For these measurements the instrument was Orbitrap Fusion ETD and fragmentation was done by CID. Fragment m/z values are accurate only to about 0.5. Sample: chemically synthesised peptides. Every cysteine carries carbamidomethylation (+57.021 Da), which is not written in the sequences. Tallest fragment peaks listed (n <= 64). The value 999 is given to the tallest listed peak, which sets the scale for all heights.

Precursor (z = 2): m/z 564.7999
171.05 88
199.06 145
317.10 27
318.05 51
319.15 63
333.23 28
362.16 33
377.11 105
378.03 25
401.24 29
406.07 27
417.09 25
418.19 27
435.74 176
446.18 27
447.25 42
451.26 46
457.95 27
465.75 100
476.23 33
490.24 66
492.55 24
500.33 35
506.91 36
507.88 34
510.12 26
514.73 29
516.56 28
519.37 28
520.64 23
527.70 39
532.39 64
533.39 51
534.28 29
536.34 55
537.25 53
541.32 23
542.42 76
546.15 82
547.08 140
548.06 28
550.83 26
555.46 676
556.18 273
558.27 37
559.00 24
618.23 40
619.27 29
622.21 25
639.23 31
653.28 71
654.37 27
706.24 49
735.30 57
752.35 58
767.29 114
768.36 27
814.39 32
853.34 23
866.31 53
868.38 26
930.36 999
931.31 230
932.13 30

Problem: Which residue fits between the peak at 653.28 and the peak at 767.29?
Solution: Taking the difference yields 114.01, in agreement with asparagine (N), residue mass 114.04.

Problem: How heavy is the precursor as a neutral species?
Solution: Neutral mass: 1127.585 Da; formula: (m/z − 1.00728) × 2.

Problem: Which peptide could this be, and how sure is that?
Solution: VVYNYITEK
Confidence: confident, 99%
Next best: -

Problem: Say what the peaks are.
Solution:
171.05 → a2
199.06 → b2
362.16 → b3
377.11 → y3
378.03 → y3 isotope
465.75 → y7++
476.23 → b4
490.24 → y4
555.46 → precursor-H2O++
622.21 → b5-NH3
639.23 → b5
653.28 → y5
654.37 → y5 isotope
735.30 → b6-NH3
752.35 → b6
767.29 → y6
768.36 → y6 isotope
853.34 → b7
930.36 → y7
931.31 → y7 isotope

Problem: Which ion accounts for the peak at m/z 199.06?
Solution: m/z 199.06 is b2: the first 2 residues (VV), charge 1+.

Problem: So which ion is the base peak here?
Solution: Peak at m/z 930.36, assigned y7: the last 7 residues (YNYITEK), charge 1+.

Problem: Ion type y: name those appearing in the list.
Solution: y3, y4, y5, y6 and y7.